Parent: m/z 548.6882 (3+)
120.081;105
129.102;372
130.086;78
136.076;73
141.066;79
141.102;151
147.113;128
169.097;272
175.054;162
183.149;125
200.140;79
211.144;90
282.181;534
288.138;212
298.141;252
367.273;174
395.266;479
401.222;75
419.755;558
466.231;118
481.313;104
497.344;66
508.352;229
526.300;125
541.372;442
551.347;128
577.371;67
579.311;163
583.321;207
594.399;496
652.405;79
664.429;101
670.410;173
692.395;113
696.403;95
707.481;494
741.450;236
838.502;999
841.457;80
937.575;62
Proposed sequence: AKPIAIIVPAEPALLK (prob. 0.99)
Modifications: none | Protein match: Long-chain fatty acid-CoA ligase (FAA4_2, A0ABP0DRJ8) | Location: 591-606 | Order not shown by the fragments: A1-K2, P3-A5, P12-L15
Matched peaks: 147.11 y1; 541.37 y5; 670.41 y6; 741.45 y7; 838.50 y8; 419.76 y8^2; 937.58 y9; 200.14 b2; 481.31 b5; 594.40 b6; 707.48 b7; 129.10 y1-H2O; 130.09 y1-NH3; 652.41 y6-H2O; 577.37 b6-NH3; 395.27 b8-NH3^2; 141.10 internal PA-CO; 169.10 internal PA; 183.15 internal PI-CO; 211.14 internal PI; 282.18 internal PIA; 298.14 internal PAE; 466.23 internal PAEPA; 508.35 internal PIAII; 579.31 internal PAEPAL

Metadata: Taxonomy: Sporothrix sp. Extracellular vesicles were isolated from two sporotrichosis agents, Sporothrix brasiliensis and Sporothrix schenckii, grown on solid medium, and their protein cargo was characterised by label-free proteomics to find shared and species-specific components. Three biological replicates per species were run, mostly in technical duplicate. Digested with trypsin. Mass spectrometer: Orbitrap Exploris 480. Fragmentation method: HCD.